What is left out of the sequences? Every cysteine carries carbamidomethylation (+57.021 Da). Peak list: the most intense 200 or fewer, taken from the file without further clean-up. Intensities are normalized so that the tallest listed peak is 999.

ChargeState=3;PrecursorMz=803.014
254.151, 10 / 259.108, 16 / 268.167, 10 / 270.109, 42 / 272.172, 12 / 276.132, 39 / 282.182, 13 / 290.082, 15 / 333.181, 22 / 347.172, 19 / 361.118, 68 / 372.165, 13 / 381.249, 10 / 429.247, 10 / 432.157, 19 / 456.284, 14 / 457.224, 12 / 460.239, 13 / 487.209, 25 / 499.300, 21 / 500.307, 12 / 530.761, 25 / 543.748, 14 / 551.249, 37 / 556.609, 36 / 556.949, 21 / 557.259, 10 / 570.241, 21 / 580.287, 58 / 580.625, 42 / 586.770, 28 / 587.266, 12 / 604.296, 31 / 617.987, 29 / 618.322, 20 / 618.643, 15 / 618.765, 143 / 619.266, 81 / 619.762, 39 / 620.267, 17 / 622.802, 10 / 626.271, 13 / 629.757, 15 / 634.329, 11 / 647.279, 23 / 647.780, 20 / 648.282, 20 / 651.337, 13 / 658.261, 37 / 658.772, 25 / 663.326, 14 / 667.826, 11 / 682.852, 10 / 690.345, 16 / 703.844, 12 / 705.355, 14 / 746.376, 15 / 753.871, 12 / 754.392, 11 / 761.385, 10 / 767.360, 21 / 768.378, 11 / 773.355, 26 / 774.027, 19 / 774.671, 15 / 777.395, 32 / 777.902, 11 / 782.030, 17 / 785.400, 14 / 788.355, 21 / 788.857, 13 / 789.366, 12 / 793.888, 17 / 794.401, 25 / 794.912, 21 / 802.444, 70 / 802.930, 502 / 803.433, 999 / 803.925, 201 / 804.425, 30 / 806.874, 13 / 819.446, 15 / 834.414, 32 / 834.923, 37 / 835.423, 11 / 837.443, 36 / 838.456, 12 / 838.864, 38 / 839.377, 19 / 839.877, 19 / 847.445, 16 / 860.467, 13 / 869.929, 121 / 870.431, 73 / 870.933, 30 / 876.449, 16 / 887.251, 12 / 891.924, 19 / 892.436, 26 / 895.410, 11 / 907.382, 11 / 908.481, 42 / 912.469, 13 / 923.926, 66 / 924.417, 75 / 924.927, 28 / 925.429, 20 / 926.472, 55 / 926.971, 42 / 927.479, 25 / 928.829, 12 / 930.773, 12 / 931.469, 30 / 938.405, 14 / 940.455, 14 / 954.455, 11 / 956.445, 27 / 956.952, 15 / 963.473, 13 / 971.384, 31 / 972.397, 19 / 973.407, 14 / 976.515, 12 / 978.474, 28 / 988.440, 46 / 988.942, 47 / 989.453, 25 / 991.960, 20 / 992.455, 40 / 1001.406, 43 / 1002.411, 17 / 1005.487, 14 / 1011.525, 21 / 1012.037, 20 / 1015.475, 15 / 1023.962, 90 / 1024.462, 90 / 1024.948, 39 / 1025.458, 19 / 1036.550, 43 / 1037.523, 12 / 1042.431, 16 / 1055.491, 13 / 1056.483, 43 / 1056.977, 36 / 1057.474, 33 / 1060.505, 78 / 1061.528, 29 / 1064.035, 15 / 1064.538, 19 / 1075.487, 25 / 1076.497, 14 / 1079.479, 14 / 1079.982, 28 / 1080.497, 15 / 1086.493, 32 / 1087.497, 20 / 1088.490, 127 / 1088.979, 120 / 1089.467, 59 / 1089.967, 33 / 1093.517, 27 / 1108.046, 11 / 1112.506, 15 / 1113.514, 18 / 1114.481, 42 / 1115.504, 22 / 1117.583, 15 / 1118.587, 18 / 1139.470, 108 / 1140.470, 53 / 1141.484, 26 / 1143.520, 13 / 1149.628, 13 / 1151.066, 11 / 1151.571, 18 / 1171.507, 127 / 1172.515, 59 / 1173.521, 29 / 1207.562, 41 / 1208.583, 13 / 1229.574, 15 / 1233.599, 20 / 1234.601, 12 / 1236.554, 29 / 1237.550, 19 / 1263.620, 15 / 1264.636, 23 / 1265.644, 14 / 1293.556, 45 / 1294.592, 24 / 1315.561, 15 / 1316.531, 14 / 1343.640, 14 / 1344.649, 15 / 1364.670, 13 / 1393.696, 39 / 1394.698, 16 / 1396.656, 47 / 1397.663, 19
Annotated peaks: none made
Putative peptide: no peptide assigned
Observed mass: 2406.020 Da

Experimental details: Sample origin: Myxococcus xanthus DK 1622. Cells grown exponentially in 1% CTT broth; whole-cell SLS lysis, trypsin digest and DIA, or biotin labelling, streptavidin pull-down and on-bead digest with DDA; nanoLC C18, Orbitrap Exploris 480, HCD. Sample details: strain: DK1622 background; material: cells. Enzyme used for proteolysis: trypsin. MS instrument: Orbitrap Exploris 480 | fragmentation: HCD.